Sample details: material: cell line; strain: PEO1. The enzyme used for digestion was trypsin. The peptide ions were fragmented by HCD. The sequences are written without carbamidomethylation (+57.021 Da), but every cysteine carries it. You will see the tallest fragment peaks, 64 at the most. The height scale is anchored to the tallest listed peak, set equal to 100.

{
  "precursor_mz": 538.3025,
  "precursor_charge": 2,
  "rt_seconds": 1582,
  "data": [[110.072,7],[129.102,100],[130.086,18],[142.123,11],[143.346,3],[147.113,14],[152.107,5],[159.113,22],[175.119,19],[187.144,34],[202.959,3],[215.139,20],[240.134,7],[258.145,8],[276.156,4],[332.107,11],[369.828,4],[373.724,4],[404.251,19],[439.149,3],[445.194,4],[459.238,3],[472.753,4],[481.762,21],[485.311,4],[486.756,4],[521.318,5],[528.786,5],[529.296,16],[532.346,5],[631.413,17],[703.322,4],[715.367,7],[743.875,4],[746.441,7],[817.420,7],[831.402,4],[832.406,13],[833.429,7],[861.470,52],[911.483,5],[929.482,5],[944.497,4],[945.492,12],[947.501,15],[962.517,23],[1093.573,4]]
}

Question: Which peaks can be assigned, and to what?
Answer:
ion	m/z
y1+	147.113
y2+	276.156
y3+	404.251
y4+	532.346
y5+	631.413
y6+	746.441
y6++	373.724
y7+	861.470
y8+	962.517
y8++	481.762
b2+	215.139
b4+	445.194
y1-H2O+	129.102
y1-NH3+	130.086
y2-H2O+	258.145
y8-H2O+	944.497
y8-NH3+	945.492
y8-H2O++	472.753
b8-H2O+	911.483
a2+	187.144
precursor-H2O++	529.296
TDD internal	332.107
VKKE internal	485.311

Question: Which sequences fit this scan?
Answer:
  LTDDVKKEK (99%)